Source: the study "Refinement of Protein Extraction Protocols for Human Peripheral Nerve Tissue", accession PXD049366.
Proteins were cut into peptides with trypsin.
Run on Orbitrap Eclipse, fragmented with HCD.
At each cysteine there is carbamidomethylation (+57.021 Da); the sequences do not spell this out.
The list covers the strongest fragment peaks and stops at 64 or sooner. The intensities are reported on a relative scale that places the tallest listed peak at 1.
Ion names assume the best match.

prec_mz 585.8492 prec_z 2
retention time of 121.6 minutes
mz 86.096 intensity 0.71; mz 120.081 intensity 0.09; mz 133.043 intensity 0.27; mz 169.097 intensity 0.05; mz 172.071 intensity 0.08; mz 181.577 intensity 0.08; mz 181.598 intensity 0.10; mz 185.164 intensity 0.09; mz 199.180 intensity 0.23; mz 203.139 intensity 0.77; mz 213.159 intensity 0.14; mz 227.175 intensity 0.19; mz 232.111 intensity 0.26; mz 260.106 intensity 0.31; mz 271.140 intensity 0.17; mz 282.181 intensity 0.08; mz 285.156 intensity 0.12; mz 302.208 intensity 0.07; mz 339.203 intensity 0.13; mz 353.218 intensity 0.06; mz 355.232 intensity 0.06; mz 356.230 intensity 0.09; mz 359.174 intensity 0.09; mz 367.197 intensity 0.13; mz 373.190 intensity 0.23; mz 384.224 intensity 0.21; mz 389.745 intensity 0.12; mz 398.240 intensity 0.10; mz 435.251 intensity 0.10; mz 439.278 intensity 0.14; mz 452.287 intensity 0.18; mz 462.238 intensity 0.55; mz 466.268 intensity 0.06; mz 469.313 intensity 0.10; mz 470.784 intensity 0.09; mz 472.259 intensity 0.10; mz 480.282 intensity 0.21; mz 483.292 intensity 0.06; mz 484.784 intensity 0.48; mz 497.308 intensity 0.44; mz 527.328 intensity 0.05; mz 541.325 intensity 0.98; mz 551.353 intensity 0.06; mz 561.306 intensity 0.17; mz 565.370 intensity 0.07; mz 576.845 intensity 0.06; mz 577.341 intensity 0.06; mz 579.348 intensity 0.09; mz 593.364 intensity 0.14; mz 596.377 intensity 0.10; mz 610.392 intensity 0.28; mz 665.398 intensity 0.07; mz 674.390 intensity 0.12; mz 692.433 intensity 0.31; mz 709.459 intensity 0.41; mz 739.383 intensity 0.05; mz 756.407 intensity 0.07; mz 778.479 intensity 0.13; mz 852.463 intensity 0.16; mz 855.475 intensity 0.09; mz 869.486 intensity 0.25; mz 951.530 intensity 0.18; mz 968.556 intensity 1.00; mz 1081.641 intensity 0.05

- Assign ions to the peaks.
  203.139 y2 +LA
302.208 y3 +V
462.238 y4 +C
561.306 y5 +V
674.390 y6 +L
227.175 b2 +LL
398.240 b4 +GN
497.308 b5 +V
610.392 b6 +L
709.459 b7 +V
869.486 b8 +C
968.556 b9 +V
1081.641 b10 +L
480.282 b5-NH3
593.364 b6-NH3
692.433 b7-NH3
852.463 b8-NH3
951.530 b9-NH3
199.180 a2
469.313 a5
576.845 precursor-H2O++
577.341 precursor-NH3++
172.071 int. GN
185.164 int. VL-CO
213.159 int. VL
232.111 int. VC-CO
260.106 int. VC
271.140 int. GNV
285.156 int. LGN
359.174 int. VCV
373.190 int. LVC
384.224 int. LGNV
472.259 int. VLVC
86.096 immonium L/I
133.043 immonium C(cam)

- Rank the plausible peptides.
  LLGNVLVCVLA
Probability correct: 0.99
Other possibilities: -